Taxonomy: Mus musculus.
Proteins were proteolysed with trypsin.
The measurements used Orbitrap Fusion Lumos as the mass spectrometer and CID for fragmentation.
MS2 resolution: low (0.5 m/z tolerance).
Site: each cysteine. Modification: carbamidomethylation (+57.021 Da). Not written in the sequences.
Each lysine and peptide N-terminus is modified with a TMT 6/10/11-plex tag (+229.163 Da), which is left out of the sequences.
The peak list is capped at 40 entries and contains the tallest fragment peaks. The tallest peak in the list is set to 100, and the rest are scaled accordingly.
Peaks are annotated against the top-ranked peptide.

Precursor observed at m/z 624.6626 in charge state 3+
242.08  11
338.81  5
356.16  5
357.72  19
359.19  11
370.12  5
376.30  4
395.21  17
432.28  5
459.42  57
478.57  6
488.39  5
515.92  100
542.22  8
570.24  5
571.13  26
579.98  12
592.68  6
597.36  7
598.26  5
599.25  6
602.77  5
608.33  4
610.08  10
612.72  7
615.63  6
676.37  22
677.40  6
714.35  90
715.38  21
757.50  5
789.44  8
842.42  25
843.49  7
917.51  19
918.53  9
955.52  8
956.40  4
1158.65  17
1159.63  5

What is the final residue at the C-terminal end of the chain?
Arginine (R)

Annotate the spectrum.
357.72 [y6++], 359.19 [y3], 395.21 [b5++], 432.28 [b2], 459.42 [b6++], 488.39 [y4], 515.92 [b7++], 542.22 [y9++], 579.98 [b8++], 599.25 [y5-H2O], 676.37 [b4], 677.40 [b4 M+1], 714.35 [y6], 715.38 [y6 M+1], 757.50 [b11++], 789.44 [b5], 842.42 [y7], 843.49 [y7 M+1], 917.51 [b6], 918.53 [b6 M+1], 955.52 [y8], 956.40 [y8 M+1], 1158.65 [b8], 1159.63 [b8 M+1]

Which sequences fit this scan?
TTPM(+15.99)LQLQPEEPSR
Posterior probability: 99%
Other contenders: nothing close

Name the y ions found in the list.
y3, y4, y6, y7, y8 and y9.

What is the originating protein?
Laminin subunit alpha-5 (Lama5, Q61001), residues 3234 to 3247; the same sequence is also encoded elsewhere (other genes: 1).